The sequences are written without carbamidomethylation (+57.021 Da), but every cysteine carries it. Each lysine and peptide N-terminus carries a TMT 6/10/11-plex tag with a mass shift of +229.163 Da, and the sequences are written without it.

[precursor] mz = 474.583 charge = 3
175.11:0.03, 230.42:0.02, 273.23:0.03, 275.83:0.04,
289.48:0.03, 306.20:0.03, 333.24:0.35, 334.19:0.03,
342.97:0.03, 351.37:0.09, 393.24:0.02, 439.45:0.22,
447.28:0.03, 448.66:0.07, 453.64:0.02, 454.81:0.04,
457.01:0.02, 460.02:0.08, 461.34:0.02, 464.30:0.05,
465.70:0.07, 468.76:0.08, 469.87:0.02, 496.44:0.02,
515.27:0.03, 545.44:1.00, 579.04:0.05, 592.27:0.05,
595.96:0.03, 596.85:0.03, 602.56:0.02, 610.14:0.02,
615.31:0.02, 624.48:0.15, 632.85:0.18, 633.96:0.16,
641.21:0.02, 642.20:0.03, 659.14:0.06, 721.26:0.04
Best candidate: YAQERPDTGR (confidence 99%)
Modifications: only the fixed ones
Intensity explained: 65%
Bonds covered: 8 of 9
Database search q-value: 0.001
Species: Mus musculus
Measured neutral mass: 1420.727 Da
Residues whose order the peaks leave open: P6-D7
Assigned peaks:
mz,ion
545.44,b7++ or y5
333.24,y3
439.45,b5++
624.48,b9++
351.37,y6++
468.76,p-H2O+++
464.30,b2
592.27,b3
721.26,b4
175.11,y1
595.96,b8++
273.23,y5++
515.27,y9++
393.24,b1

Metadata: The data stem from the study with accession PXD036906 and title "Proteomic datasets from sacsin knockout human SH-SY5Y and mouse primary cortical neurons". The sample material stems from Mus musculus. Proteins were proteolysed with trypsin. Fragmentation used: CID. Fragment tolerance: 0.5 m/z.